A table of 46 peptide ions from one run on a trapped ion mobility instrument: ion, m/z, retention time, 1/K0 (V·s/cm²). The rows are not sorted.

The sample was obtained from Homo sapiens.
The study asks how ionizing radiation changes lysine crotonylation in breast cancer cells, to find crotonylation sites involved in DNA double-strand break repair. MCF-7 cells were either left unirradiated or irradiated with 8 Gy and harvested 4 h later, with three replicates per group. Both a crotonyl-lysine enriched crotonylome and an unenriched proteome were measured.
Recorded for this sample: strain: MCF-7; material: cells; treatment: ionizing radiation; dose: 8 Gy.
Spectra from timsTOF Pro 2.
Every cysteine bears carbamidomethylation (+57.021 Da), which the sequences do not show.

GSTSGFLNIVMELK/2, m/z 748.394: 57.8 min, 1/K0 1.062
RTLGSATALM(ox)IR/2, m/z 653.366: 27.3 min, 1/K0 0.943
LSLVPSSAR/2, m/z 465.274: 40.3 min, 1/K0 0.797
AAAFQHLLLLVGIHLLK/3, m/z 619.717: 59.2 min, 1/K0 0.937
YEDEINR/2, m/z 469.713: 13.9 min, 1/K0 0.826
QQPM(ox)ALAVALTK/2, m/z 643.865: 34.3 min, 1/K0 0.954
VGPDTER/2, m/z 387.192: 10.7 min, 1/K0 0.753
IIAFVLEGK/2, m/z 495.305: 36.3 min, 1/K0 0.850
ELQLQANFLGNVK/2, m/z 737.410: 45.8 min, 1/K0 1.049
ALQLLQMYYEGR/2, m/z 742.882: 50.5 min, 1/K0 1.045
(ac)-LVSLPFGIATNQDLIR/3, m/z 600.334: 57.7 min, 1/K0 0.936
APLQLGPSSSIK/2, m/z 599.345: 35.9 min, 1/K0 0.955
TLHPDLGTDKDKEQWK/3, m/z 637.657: 19.5 min, 1/K0 0.883
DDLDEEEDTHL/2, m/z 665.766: 28.1 min, 1/K0 0.955
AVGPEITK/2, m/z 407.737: 17.6 min, 1/K0 0.748
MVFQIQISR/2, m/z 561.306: 43.4 min, 1/K0 0.885
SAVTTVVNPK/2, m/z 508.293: 20.0 min, 1/K0 0.845
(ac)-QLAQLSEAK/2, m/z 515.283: 19.3 min, 1/K0 0.849
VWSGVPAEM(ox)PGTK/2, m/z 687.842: 30.8 min, 1/K0 0.965
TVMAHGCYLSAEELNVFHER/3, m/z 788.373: 39.1 min, 1/K0 1.058
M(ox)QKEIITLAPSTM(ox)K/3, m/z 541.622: 35.6 min, 1/K0 0.786
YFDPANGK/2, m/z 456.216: 19.3 min, 1/K0 0.800
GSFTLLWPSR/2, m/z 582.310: 51.3 min, 1/K0 0.914
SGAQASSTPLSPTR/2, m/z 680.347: 18.2 min, 1/K0 0.943
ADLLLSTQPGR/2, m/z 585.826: 33.3 min, 1/K0 0.919
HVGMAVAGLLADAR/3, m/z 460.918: 40.5 min, 1/K0 0.827
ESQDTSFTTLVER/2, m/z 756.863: 36.4 min, 1/K0 1.030
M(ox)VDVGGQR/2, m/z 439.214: 10.7 min, 1/K0 0.814
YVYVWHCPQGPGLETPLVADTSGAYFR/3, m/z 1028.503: 52.0 min, 1/K0 1.065
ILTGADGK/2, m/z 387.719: 12.8 min, 1/K0 0.737
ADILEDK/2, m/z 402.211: 20.2 min, 1/K0 0.767
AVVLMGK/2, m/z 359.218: 24.5 min, 1/K0 0.740
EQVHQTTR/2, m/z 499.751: 3.3 min, 1/K0 0.826
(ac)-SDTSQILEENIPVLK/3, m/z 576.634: 39.0 min, 1/K0 0.837
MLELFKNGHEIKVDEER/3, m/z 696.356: 49.5 min, 1/K0 0.924
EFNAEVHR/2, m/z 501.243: 14.0 min, 1/K0 0.841
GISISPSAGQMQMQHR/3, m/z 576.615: 23.4 min, 1/K0 0.860
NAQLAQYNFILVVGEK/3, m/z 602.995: 53.5 min, 1/K0 0.888
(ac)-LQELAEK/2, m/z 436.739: 19.1 min, 1/K0 0.835
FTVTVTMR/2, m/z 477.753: 34.0 min, 1/K0 0.829
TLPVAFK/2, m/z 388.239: 29.7 min, 1/K0 0.740
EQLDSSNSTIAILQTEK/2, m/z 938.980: 38.8 min, 1/K0 1.127
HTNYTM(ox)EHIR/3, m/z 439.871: 10.9 min, 1/K0 0.762
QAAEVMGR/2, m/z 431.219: 13.5 min, 1/K0 0.791
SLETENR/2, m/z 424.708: 10.7 min, 1/K0 0.784
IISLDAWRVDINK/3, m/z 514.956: 39.1 min, 1/K0 0.813